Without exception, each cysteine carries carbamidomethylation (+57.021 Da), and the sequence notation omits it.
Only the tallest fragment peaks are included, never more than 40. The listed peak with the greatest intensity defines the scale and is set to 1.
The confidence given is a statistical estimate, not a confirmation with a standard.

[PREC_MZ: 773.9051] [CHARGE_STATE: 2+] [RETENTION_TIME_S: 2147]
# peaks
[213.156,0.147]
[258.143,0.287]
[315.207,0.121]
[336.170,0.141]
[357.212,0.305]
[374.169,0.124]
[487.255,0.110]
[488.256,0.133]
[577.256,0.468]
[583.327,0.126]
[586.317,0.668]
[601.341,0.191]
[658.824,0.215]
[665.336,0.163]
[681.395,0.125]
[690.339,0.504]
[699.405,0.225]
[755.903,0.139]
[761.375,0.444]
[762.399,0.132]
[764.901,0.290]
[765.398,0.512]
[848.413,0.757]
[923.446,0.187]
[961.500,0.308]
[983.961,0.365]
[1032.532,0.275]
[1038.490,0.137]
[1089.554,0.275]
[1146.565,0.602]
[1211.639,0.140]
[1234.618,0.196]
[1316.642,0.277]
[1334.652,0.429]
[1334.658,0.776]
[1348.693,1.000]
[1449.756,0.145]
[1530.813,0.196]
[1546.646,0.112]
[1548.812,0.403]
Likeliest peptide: VLTSGGALSALDATDR
Confidence: secure
Close rivals: none close
Calculated monoisotopic mass: 1545.7999 Da
Explained intensity: 55%
Bond coverage: 9 of 15
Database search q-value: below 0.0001
Source protein: PF03932 family protein CutC (cutC, B8GZC1)
Protein positions: 148-163
Protein's organism: Caulobacter vibrioides
Observed mass: 1545.796 Da
Peak identities: 213.156 [b2], 374.169 [y3-NH3], 577.256 [y5], 586.317 [b7], 658.824 [y14-H2O++], 681.395 [b8-H2O], 690.339 [y6], 699.405 [b8], 761.375 [y7], 764.901 [precursor-H2O++], 765.398 [precursor-NH3++], 848.413 [y8], 961.500 [y9], 1032.532 [y10], 1089.554 [y11], 1146.565 [y12], 1316.642 [y14-H2O], 1334.652 [y14]

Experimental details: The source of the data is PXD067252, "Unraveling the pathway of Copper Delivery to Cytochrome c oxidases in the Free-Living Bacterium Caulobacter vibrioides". Organism of origin: Caulobacter vibrioides NA1000. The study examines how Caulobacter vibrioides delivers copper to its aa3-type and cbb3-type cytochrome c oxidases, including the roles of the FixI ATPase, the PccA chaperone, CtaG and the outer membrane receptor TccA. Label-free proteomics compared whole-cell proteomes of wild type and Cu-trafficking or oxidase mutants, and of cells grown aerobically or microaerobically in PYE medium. Recorded for this sample: strain: NA1000; material: whole cells. Protein cleavage by trypsin. Analysis was carried out on timsTOF Pro.